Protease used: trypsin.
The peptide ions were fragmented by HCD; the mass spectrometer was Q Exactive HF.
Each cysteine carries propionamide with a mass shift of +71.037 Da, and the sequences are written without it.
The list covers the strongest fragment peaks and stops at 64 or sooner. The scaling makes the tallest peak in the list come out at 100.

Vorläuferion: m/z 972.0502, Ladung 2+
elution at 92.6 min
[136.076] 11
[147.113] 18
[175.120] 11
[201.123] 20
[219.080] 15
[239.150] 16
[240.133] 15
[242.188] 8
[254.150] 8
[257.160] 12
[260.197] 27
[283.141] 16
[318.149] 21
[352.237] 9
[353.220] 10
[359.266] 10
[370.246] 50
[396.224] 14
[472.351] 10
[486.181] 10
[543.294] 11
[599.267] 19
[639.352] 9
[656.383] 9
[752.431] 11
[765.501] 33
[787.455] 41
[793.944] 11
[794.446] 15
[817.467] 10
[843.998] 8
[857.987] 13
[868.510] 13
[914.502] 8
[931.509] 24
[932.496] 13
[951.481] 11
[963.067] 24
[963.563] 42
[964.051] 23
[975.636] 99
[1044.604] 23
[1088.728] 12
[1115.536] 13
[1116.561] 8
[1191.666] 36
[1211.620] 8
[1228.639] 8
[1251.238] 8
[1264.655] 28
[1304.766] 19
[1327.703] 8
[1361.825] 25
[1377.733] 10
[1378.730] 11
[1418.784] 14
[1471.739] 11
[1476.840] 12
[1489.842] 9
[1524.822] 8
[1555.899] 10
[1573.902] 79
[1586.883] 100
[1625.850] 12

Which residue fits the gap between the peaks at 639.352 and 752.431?
The spacing comes out at 113.079. That corresponds to leucine or isoleucine (L/I), residue mass 113.084.

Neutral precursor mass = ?
Take the m/z, subtract 1.00728, multiply what remains by 2, and you get 1942.086 Da.

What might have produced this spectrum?
DLKPANLFINTEDLVLK 99%

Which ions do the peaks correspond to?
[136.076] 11 ?
[147.113] 18 y1
[175.120] 11 ?
[201.123] 20 a2
[219.080] 15 ?
[239.150] 16 ?
[240.133] 15 ?
[242.188] 8 y2-H2O
[254.150] 8 ?
[257.160] 12 ?
[260.197] 27 y2
[283.141] 16 internal PAN
[318.149] 21 ?
[352.237] 9 ?
[353.220] 10 ?
[359.266] 10 y3
[370.246] 50 ?
[396.224] 14 internal PANL
[472.351] 10 y4
[486.181] 10 ?
[543.294] 11 internal PANLF
[599.267] 19 ?
[639.352] 9 b6
[656.383] 9 internal PANLFI
[752.431] 11 b7
[765.501] 33 ?
[787.455] 41 ?
[793.944] 11 y14 2+
[794.446] 15 y14 2+ isotope
[817.467] 10 y7
[843.998] 8 ?
[857.987] 13 y15 2+
[868.510] 13 ?
[914.502] 8 ?
[931.509] 24 y8
[932.496] 13 ?
[951.481] 11 ?
[963.067] 24 ?
[963.563] 42 ?
[964.051] 23 ?
[975.636] 99 ?
[1044.604] 23 y9
[1088.728] 12 ?
[1115.536] 13 ?
[1116.561] 8 ?
[1191.666] 36 y10
[1211.620] 8 ?
[1228.639] 8 ?
[1251.238] 8 ?
[1264.655] 28 ?
[1304.766] 19 y11
[1327.703] 8 ?
[1361.825] 25 ?
[1377.733] 10 ?
[1378.730] 11 ?
[1418.784] 14 y12
[1471.739] 11 b13
[1476.840] 12 ?
[1489.842] 9 y13
[1524.822] 8 ?
[1555.899] 10 ?
[1573.902] 79 ?
[1586.883] 100 y14
[1625.850] 12 ?